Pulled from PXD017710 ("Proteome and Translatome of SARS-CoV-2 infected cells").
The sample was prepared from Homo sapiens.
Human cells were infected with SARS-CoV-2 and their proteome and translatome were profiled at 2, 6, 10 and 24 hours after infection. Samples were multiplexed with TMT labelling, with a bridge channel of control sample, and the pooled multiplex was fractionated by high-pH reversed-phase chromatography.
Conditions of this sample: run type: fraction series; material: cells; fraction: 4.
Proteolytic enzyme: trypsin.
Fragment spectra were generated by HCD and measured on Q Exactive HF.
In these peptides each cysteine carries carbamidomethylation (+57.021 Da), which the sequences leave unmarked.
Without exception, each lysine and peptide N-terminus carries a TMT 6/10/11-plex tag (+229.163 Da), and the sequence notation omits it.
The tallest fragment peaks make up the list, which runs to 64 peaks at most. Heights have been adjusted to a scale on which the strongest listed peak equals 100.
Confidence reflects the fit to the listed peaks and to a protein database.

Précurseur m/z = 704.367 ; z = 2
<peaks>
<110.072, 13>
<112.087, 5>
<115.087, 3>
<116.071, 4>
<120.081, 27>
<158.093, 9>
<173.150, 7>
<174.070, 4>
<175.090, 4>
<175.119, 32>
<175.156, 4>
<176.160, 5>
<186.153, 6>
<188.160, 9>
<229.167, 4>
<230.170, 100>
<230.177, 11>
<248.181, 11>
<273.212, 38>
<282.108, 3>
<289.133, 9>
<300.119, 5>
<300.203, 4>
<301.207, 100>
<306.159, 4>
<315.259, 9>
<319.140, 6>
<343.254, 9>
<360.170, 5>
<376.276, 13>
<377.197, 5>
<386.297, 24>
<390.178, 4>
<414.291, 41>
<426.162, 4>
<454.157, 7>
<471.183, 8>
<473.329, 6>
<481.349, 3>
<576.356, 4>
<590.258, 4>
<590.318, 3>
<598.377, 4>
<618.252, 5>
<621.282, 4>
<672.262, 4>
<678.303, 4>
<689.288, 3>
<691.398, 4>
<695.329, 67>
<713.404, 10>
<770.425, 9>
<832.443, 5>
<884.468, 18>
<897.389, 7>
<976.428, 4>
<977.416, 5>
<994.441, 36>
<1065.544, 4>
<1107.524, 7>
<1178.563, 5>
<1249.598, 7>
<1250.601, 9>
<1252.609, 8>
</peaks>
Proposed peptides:
- AIPSDGNFAMR (secure, 99%)
PTMs: only the fixed ones
Molecular formula: C58[13C]4H99N16[15N]O18S
Calculated monoisotopic mass: 1406.7179 Da
Share of listed intensity explained: 75%
Backbone bonds with an ion: 10 of 10
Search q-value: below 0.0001
Protein match: Aromatic-L-amino-acid decarboxylase (DDC, P20711)
Species: Homo sapiens
Precursor neutral mass: 1406.719 Da
Identified fragments:
* 230.17 = cleaved tag
* 301.21 = b1
* 695.33 = y6
* 414.29 = b2
* 273.21 = a1
* 994.44 = y9
* 175.12 = y1
* 120.08 = immonium F
* 386.30 = a2
* 884.47 = b7
* 713.40 = b5
* 158.09 = y1-NH3
* 770.43 = b6
* 289.13 = y2-NH3
* 471.18 = int PSDGN
* 897.39 = y8
* 1107.52 = y10
* 319.14 = int GNF
* 112.09 = immonium R-NH3
* 300.12 = int PSD
* 360.17 = y3-NH3
* 618.25 = int PSDGNF
* 377.20 = y3
* 977.42 = y9-NH3
* 390.18 = int GNFA
* 598.38 = b4
* 678.30 = y6-NH3
* 306.16 = y2
* 976.43 = y9-H2O
* 621.28 = y5-NH3
* 282.11 = int PSD-H2O